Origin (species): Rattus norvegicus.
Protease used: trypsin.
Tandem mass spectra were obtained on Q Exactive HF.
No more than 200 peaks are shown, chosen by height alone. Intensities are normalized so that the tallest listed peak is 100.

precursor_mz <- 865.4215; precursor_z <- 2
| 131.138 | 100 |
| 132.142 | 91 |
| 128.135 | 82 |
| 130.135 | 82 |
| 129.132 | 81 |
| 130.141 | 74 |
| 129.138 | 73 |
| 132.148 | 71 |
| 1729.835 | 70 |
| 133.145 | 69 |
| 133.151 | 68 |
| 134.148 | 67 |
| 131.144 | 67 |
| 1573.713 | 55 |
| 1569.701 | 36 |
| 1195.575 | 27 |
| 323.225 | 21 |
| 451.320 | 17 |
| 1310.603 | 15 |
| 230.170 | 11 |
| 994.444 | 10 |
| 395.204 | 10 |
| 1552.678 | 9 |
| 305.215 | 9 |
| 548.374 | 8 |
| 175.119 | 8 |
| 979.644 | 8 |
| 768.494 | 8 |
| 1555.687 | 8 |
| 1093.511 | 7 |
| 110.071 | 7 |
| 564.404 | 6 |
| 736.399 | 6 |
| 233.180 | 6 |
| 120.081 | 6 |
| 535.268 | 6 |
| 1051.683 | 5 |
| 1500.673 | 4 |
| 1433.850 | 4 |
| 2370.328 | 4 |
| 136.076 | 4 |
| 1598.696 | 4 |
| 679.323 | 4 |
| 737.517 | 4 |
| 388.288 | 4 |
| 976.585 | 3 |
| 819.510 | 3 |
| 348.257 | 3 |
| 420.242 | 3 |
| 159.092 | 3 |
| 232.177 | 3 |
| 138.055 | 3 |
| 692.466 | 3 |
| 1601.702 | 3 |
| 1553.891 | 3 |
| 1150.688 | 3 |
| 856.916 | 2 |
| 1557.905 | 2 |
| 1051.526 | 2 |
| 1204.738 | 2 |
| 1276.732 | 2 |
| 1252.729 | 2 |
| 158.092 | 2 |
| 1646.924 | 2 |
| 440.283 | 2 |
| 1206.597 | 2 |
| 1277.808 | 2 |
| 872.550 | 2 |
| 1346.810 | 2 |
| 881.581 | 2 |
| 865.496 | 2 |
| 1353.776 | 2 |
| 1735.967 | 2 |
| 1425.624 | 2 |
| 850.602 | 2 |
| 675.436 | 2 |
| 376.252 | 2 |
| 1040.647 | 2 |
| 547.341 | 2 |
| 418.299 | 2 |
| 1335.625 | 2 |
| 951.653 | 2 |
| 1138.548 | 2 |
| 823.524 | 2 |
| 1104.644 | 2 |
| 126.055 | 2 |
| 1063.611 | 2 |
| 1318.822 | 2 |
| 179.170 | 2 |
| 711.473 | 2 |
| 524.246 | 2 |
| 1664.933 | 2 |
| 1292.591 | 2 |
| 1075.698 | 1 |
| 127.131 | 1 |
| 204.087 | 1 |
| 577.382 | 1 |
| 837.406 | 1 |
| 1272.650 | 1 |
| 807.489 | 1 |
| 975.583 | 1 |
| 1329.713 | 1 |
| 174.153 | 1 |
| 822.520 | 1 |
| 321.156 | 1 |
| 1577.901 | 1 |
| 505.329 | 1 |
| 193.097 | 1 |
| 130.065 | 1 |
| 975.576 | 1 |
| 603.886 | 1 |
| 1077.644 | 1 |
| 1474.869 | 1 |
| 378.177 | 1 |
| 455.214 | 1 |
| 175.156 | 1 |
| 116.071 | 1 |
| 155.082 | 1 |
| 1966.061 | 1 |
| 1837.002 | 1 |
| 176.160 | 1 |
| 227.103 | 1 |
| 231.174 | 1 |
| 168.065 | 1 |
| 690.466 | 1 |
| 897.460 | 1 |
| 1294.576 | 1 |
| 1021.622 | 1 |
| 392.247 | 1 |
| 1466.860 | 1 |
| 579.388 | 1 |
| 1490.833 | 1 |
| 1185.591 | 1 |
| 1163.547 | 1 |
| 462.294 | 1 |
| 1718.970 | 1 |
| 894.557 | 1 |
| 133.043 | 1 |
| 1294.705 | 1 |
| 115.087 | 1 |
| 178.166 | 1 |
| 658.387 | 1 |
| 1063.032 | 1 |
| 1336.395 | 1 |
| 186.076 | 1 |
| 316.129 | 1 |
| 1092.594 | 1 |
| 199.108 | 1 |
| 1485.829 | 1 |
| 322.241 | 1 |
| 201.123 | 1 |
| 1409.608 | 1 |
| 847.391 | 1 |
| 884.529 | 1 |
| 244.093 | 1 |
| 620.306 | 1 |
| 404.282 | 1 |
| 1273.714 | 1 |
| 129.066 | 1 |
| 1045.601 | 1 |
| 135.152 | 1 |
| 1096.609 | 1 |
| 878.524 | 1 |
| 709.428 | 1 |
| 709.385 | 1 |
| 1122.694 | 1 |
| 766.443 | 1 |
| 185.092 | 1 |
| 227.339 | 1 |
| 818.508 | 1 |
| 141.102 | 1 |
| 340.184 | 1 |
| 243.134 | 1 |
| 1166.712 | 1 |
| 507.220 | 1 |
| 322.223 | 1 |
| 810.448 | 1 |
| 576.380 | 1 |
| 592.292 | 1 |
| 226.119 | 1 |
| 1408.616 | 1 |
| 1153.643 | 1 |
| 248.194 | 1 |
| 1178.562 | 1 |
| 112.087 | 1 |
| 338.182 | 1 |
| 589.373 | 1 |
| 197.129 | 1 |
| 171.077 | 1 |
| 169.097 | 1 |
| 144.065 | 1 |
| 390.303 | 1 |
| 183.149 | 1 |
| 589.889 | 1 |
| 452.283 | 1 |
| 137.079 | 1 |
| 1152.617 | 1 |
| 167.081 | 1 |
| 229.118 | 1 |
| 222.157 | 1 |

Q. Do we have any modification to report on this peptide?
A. Yes, as follows: a TMTpro tag on the N-terminus.

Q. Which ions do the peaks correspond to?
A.
175.119	y1 +R
338.182	y2 +Y
395.204	y3 +G
524.246	y4 +E
736.399	y6 +VI
1051.526	y8 +WE
1138.548	y9 +S
1195.575	y10 +G
1310.603	y11 +D
420.242	b1 +[+304.2071]-D
535.268	b2 +D
592.292	b3 +G
679.323	b4 +S
994.444	b6 +WE
1093.511	b7 +V
1206.597	b8 +I
158.092	y1-NH3
321.156	y2-NH3
378.177	y3-NH3
507.220	y4-NH3
620.306	y5-NH3
1292.591	y11-H2O
847.391	b5-H2O
392.247	a1
856.916	prec-NH3²⁺
1729.835	prec
112.087	immonium R-NH3
136.076	immonium Y
159.092	immonium W
305.215	cleaved tag
127.131	tag reporter
128.135	tag reporter
129.132	tag reporter
129.138	tag reporter
130.135	tag reporter
130.141	tag reporter
131.138	tag reporter
131.144	tag reporter
132.142	tag reporter
132.148	tag reporter
133.145	tag reporter
133.151	tag reporter
134.148	tag reporter
135.152	tag reporter
137.079	immonium Y 13C

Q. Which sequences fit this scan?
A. [+304.2071]-DDGSWEVIEGYR
Confidence in the match: very strong, 99%

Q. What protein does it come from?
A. Glutamate dehydrogenase 1, mitochondrial (Glud1, P10860), residues 125 to 136.

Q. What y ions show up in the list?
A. y1, y2, y3, y4, y6, y8, y9, y10 and y11.